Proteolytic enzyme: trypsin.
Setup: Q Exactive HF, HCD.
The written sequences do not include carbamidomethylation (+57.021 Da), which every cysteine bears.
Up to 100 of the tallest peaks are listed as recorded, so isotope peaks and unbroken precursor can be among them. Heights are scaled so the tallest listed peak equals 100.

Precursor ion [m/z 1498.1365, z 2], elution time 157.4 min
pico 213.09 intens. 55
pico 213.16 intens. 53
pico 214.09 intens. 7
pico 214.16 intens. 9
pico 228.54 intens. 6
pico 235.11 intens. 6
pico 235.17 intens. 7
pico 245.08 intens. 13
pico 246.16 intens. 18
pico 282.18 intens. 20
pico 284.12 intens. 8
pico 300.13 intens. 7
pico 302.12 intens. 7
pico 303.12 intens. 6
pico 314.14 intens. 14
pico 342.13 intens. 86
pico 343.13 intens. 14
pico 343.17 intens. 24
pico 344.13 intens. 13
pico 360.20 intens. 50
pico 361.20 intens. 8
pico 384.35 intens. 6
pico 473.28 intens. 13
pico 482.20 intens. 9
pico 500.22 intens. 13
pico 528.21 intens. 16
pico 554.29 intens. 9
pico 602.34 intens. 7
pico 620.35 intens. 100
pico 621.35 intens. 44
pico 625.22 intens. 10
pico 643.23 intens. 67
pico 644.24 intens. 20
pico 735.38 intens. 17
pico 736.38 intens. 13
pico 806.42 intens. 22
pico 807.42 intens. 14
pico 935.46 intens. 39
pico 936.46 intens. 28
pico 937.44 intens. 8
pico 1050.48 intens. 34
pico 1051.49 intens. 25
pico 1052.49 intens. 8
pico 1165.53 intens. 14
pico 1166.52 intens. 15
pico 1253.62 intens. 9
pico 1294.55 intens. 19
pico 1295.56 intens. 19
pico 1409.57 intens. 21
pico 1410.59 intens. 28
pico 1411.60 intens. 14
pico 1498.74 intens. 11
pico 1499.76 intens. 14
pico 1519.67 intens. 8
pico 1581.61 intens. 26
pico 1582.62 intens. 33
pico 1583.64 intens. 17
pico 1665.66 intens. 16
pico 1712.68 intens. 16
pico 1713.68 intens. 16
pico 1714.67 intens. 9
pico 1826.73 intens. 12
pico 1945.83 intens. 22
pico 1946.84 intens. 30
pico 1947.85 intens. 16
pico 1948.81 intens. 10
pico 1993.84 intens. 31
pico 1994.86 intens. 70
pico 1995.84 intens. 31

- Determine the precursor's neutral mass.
  2994.258 Da, calculated as (m/z − 1.00728) × 2.

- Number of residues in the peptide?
  It contains 26 residues.

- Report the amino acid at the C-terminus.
  The residue is arginine (R).

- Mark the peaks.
  246.16 → y2 +AR
473.28 → y4 +IN
620.35 → y5 +F
735.38 → y6 +D
806.42 → y7 +A
935.46 → y8 +E
1050.48 → y9 +D
1165.53 → y10 +D
1294.55 → y11 +E
1409.57 → y12 +D
1581.61 → y14 +GD
1712.68 → y15 +M
1993.84 → y18 +PAL
213.16 → b2 +VL
360.20 → b3 +M[Oxidation]
343.17 → y3-NH3
213.09 → int(PD)
245.08 → int(DE)
282.18 → int(PAL)
284.12 → int(DPA)
302.12 → int(WD)
342.13 → int(PDE)
528.21 → int(PDEW)
643.23 → int(PDEWD)
214.09 → int(PD) iso1
214.16 → b2 iso1
343.13 → int(PDE) iso1
361.20 → b3 iso1
621.35 → y5 iso1
644.24 → int(PDEWD) iso1
736.38 → y6 iso1
807.42 → y7 iso1
936.46 → y8 iso1
1051.49 → y9 iso1
1052.49 → y9 iso2
1166.52 → y10 iso1
1295.56 → y11 iso1
1410.59 → y12 iso1
1411.60 → y12 iso2
1582.62 → y14 iso1
1713.68 → y15 iso1

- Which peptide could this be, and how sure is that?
  VLM[Oxidation]PDEWDPALMGDDEDDEADFINAR (prob. 95%)

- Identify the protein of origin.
  Nucleoside diphosphate kinase 6 (CHLRE_16g654300v5, Q69B19), residues 202 to 227.